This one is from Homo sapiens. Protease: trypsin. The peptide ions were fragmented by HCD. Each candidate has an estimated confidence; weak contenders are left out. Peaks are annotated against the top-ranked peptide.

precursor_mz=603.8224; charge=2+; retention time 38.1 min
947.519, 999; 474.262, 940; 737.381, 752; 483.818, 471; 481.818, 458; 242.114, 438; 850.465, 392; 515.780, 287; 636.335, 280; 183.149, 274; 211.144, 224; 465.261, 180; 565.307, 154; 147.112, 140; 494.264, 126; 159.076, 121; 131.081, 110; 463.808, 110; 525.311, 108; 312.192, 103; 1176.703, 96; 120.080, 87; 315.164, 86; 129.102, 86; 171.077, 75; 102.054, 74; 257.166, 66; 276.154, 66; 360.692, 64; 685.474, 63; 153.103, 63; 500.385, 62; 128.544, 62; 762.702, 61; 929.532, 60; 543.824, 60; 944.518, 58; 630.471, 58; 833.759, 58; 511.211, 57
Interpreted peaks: 147.112 (y1 +K), 276.154 (y2 +E), 494.264 (y4 +AF), 636.335 (y6 +AA), 737.381 (y7 +T), 850.465 (y8 +L), 947.519 (y9 +P), 474.262 (y9^2), 159.076 (b2 +AS), 129.102 (y1-H2O), 465.261 (y9-H2O^2), 515.780 (y10-H2O^2), 242.114 (b3-H2O), 131.081 (a2), 183.149 (internal PL-CO), 211.144 (internal PL), 312.192 (internal TPL), 315.164 (internal TAAA), 102.054 (imm E), 120.080 (imm F)
Candidates, best first:
1. ASTPLTAAAFEK - 99%
Modifications: none | Elemental formula: C54H87N13O18 | Calculated monoisotopic mass: 1205.6292 Da | Precursor mass error: +0.9 ppm | Bond coverage: 8 of 11 | Protein match: Nascent polypeptide-associated complex subunit alpha, muscle-specific form (NACA, E9PAV3) | Neutral mass: 1205.630 Da | Order taken from the database: A1-S2, A9-F10